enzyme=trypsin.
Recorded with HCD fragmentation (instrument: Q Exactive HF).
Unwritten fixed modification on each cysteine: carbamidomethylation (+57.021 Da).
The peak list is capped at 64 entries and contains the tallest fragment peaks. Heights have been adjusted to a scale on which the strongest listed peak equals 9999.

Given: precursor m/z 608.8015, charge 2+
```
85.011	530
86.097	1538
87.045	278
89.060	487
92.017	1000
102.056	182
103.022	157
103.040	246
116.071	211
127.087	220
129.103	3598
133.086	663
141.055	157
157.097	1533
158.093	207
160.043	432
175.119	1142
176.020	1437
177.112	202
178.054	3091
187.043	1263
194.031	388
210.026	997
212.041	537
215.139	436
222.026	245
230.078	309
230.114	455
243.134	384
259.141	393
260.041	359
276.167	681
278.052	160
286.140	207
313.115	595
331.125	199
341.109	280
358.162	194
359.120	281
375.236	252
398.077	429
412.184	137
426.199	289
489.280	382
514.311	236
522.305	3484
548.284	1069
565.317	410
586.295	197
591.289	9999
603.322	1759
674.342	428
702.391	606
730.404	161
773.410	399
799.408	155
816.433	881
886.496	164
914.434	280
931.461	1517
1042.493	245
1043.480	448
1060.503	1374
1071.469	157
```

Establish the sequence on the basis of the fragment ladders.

Precursor m/z = 608.8015, charge = 2+, neutral mass = 1215.588 Da.

Starting from water plus a proton (19.018), the y series reads from the C-terminus:
y1 175.119: +156.101 = R
y2 276.167: +101.048 = T
y3 375.236: +99.069 = V
y4 489.280: +114.044 = N
y5 603.322: +114.042 = N
y6 702.391: +99.069 = V
y7 816.433: +114.042 = N
y8 931.461: +115.028 = D
y9 1060.503: +129.042 = E
Last y -> MH+ (whole peptide): 156.09 = a gap that could be R, or G + V

Beginning at a proton (1.007), read the b ions from the N-terminus:
b 157.097: +156.090 = a gap that could be R, or G + V
b 286.140: +129.043 = E

That gives [156.090]EDNVNNVTR; these steps do not settle the rest.

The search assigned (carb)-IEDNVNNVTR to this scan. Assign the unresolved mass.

(carb)-I weighs 156.090, for the gap of 156.090.
The peptide's calculated mass is 1215.584 Da.

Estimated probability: 90%
Peak annotations: [(86.097, "Imm-L/I"), (102.056, "Imm-E"), (129.103, "a1"), (157.097, "b1"), (158.093, "y1-NH3"), (175.119, "y1"), (259.141, "y2-NH3"), (276.167, "y2"), (286.140, "b2"), (341.109, "internal EDN-H2O"), (359.120, "internal EDN"), (375.236, "y3"), (489.280, "y4"), (586.295, "y5-NH3"), (603.322, "y5"), (702.391, "y6"), (799.408, "y7-NH3"), (816.433, "y7"), (914.434, "y8-NH3"), (931.461, "y8"), (1043.480, "y9-NH3"), (1060.503, "y9")]